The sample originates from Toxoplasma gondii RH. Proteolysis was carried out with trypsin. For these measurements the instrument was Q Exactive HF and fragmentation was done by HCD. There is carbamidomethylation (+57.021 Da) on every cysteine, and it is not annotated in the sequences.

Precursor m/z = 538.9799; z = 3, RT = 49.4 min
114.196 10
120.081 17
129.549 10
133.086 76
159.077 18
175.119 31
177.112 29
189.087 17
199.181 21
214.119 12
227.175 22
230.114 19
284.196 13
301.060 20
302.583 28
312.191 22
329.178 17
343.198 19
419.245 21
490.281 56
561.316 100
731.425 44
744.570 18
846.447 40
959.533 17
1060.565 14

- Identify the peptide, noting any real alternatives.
  ILSAAVTLDGLAAMLR (firm)

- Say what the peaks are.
  175.119	y1
419.245	y3
490.281	y4
561.316	y5
731.425	y7
846.447	y8
959.533	y9
227.175	b2
199.181	a2
159.077	int. SA
230.114	int. SAA
343.198	int. LSAA

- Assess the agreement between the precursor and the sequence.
  That is an error of +0.3 ppm, since the calculated m/z is 538.9798.

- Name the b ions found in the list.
  b2.

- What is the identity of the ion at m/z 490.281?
  m/z 490.281 represents y4, namely the last 4 residues (AMLR), charge 1+.

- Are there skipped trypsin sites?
  Zero missed sites.